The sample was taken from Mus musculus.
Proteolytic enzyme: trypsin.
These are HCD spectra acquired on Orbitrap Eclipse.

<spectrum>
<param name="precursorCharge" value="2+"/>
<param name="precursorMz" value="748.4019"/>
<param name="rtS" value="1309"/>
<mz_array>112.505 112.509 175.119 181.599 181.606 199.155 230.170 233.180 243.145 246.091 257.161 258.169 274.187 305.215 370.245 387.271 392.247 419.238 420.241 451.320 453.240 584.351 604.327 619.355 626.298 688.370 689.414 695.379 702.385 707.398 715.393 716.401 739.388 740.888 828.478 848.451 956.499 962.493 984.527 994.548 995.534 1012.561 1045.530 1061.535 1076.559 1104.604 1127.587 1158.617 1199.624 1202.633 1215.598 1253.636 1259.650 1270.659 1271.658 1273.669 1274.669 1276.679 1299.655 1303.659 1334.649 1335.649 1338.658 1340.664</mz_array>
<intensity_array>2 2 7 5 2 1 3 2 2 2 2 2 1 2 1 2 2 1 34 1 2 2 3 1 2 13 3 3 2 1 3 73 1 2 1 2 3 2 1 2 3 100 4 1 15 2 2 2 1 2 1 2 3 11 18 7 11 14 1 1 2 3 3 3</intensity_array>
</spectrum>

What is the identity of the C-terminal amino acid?
Arginine, i.e. R.

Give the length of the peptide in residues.
11 residues.

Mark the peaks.
1012.561 [y10-CH4SO+]; 716.401 [parent-CH4SO++]; 420.241 [b1+]; 1076.559 [y10+]; 175.119 [y1+]; 1045.530 [b8-CH4SO+]; 604.327 [b3+]; 715.393 [y7-CH4SO+]; 848.451 [b5+]; 584.351 [y6-CH4SO+]; 305.215 [tag ion]; 962.493 [b7+]; 257.161 [y2-NH3+]; 387.271 [y3+]; 1158.617 [b9-CH4SO+]; 392.247 [a1+]; 739.388 [parent-H2O++]; 828.478 [y8-CH4SO+]; 370.245 [y3-NH3+]; 1303.659 [b10-H2O+]; 274.187 [y2+]

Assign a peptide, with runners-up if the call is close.
[+304.2071]-DPSIMGGM[+15.9949]IVR - confident

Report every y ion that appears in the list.
y1, y2, y3 and y10.

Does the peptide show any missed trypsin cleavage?
There are none.

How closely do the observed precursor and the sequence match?
Error +2.2 ppm vs. calculated m/z 748.4002.

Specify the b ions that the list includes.
b1, b3, b5 and b7.